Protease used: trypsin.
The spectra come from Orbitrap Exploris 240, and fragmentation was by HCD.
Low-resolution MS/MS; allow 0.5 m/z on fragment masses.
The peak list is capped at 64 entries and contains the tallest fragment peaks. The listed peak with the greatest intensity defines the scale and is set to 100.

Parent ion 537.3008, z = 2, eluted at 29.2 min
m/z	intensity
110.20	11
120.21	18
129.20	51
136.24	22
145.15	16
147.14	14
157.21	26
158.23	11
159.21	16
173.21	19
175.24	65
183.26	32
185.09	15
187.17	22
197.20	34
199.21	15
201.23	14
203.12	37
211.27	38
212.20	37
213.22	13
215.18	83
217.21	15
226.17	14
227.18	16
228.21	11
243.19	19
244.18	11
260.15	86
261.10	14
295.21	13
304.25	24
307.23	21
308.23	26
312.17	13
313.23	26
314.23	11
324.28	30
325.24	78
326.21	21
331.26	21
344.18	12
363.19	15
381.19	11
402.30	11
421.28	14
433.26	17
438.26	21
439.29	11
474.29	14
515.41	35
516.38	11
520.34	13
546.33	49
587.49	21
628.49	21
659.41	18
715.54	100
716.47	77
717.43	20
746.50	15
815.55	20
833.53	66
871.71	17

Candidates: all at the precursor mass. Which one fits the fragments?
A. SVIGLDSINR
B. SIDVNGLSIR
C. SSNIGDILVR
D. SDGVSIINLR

SDGVSIINLR, candidate D. The number of matched b and y ions is 4 for A, 3 for B, 3 for C and 9 for D.

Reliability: fairly confident
Ion assignments: 157.21 -> y1-H2O; 175.24 -> y1 or a2; 185.09 -> b2-H2O; 203.12 -> b2; 260.15 -> b3; 331.26 -> a4; 402.30 -> y3; 515.41 -> y4; 516.38 -> y4 13C; 628.49 -> y5; 715.54 -> y6; 871.71 -> y8